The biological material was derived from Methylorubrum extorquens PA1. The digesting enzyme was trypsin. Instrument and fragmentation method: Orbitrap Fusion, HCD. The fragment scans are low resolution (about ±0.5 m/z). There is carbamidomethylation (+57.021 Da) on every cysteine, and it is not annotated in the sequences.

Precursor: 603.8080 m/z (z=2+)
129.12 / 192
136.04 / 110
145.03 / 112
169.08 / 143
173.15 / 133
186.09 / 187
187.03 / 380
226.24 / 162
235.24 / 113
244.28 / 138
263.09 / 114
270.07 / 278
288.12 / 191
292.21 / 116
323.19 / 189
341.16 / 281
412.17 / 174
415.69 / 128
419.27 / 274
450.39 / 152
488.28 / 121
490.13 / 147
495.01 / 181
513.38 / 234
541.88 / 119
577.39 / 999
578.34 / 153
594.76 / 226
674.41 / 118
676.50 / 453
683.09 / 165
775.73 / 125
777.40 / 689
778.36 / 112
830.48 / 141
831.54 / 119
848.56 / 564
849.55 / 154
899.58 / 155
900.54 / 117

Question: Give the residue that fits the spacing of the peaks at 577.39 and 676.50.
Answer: Between the peaks lies a gap of 99.11, matching valine (V), for which the residue mass is 99.07.

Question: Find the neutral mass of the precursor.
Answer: By the relation M = (m/z − 1.00728) × 2, M is 1205.601 Da.

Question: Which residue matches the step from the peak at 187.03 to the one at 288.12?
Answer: Gap 101.09: threonine (T), residue mass 101.05.

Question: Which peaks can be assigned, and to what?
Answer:
mz,ion
169.08,b2-H2O
187.03,b2
270.07,b3-H2O
288.12,b3
341.16,b4-H2O
412.17,b5-H2O
419.27,y3
490.13,y4
513.38,b6-H2O
577.39,y5
578.34,y5 isotope
594.76,precursor-H2O++
676.50,y6
777.40,y7
778.36,y7 isotope
830.48,y8-H2O
848.56,y8
849.55,y8 isotope

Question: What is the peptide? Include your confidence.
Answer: GETAATVSAPFR
Estimated probability: 99%